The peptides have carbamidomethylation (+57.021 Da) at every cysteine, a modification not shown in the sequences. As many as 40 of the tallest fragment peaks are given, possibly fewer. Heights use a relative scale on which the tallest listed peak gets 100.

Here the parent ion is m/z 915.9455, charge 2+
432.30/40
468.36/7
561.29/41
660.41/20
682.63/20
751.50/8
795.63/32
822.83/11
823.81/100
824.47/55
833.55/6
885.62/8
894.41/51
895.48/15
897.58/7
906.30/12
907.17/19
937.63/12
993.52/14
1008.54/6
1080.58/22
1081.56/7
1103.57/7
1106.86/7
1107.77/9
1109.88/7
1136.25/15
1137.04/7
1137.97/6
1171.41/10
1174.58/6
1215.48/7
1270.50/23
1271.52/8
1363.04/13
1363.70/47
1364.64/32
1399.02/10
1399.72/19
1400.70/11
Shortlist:
1) AIGPEPWSVAYVEPCR (near certain, 99%)
Modifications: only the fixed ones; Elemental formula: C83H123N21O24S; Theoretical neutral mass: 1829.8771 Da; Intensity explained: 69%; Bond coverage: 10 of 15; Residues whose order the peaks leave open: A1-I2, P4-E5, P6-W7, P14-R16
Peak labels: 432.30 y3; 561.29 y4; 660.41 y5; 894.41 y7; 993.52 y8; 1080.58 y9; 1363.70 y11; 682.63 y11^2; 795.63 y13^2; 823.81 y14^2; 468.36 b5; 751.50 b7; 937.63 b9; 1008.54 b10; 1399.72 b13; 907.17 precursor-18^2; 895.48 y7 13C; 1081.56 y9 13C; 1364.64 y11 13C; 1400.70 b13 13C

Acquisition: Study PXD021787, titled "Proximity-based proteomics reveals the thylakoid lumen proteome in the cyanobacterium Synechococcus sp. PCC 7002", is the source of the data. Species in the dataset: Synechococcus sp. and Picosynechococcus sp. PCC 7002. Conditions of this sample: strain: PCC 7002; material: cells; medium: A+ medium, 37 °C, continuous light; treatment: biotin-phenol 2.5 mM 30 min then H2O2 10 mM 1 min (APEX2 labelling); extract: streptavidin enrichment of biotinylated proteins, on-bead trypsin digest. The digestion used trypsin. MS used: Q Exactive HF-X. Low-resolution MS/MS; allow 0.5 m/z on fragment masses.